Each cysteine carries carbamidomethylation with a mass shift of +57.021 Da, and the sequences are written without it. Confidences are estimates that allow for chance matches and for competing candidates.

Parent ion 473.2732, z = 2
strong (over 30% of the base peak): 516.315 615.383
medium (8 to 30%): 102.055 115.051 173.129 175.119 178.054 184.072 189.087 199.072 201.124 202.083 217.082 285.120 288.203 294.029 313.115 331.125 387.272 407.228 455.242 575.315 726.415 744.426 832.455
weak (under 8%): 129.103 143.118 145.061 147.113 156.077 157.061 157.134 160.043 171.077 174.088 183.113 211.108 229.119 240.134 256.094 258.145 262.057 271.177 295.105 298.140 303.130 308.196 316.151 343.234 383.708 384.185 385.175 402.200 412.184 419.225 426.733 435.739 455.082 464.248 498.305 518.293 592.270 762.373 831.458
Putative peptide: ISGLGVGGSAK 90%
PTMs: none
Molecular formula: C40H72N12O14
Calculated mass: 944.5291 Da
Mass error: +2.9 ppm
Backbone bonds with an ion: 7 of 10
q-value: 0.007
Protein: Glycoside hydrolase family 9 protein (KB449_19600, A0ABT6TK39)
Protein positions: 557-567
Observed mass: 944.532 Da
Residues whose order the peaks leave open: G7-A10
Fragment ions: {"147.113": "y1+", "419.225": "y5+", "518.293": "y6+", "575.315": "y7+", "832.455": "y10+", "201.124": "b2+", "258.145": "b3+", "129.103": "y1-H2O+", "402.200": "y5-NH3+", "183.113": "b2-H2O+", "240.134": "b3-H2O+", "173.129": "a2+"}
Likely also present: GGSEVEVLR, 2+, precursor 473.26. Ions: b2+ 115.051, y1+ 175.119, b3+ 202.083, y2+ 288.203, b4+ 331.125, y3+ 387.272, y4+ 516.315, y5+ 615.383, y6+ 744.426, y7+ 831.458

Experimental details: The sample material stems from Cohnella sp. Sample conditions: strain: 56 VKM B-36720; genome: JAZDQE000000000; material: culture supernatant (secretome); extract: in-gel tryptic digest. Proteins were proteolysed with trypsin. The instrument in this experiment was Q Exactive HF; ions were fragmented by HCD.